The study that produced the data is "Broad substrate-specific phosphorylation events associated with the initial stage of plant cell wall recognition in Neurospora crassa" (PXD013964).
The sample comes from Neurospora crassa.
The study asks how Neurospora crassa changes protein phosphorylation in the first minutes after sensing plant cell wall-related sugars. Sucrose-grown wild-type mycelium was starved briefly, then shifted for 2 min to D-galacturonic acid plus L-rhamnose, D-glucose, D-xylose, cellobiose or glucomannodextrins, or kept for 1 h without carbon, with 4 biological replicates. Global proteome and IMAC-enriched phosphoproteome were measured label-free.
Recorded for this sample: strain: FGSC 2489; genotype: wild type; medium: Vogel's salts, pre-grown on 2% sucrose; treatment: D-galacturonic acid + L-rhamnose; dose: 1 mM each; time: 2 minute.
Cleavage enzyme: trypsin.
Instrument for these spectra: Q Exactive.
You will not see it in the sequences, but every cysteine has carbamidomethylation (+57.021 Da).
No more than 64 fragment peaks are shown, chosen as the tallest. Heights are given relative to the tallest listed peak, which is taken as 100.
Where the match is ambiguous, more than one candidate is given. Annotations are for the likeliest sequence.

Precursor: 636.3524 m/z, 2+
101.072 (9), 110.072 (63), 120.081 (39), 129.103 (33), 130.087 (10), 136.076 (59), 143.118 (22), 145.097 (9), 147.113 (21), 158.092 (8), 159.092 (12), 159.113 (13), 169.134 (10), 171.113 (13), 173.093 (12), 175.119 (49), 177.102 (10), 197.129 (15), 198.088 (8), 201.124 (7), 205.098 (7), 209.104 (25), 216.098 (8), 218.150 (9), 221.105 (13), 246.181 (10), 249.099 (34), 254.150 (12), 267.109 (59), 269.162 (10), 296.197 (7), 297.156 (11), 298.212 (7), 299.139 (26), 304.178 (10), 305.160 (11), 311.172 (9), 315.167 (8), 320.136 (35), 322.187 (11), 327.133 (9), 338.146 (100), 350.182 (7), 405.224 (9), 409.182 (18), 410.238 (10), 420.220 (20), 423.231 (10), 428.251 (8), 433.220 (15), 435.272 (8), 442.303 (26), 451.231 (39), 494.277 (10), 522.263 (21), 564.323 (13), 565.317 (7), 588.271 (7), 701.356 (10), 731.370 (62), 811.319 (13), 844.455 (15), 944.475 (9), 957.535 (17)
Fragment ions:
mz,ion
175.12,y1 +R
420.22,y4 +SSA
731.37,y7 +PVD
844.46,y8 +I
957.54,y9 +L
216.10,b3 +GGT
315.17,b4 +V
428.25,b5 +L
158.09,y1-NH3
198.09,b3-H2O
297.16,b4-H2O
410.24,b5-H2O
Putative peptide: GGTVLIPVDSSAR
ID confidence: near certain
Elemental formula: C54H94N16O19; Calculated mass: 1270.6881 Da; Bond coverage: 6 of 12; Protein match: Cleavage and polyadenylation specificity factor subunit 2 (NCU06869, V5IKS7); Precursor neutral mass: 1270.690 Da; Order not shown by the fragments: G1-T3, P7-D9, S10-A12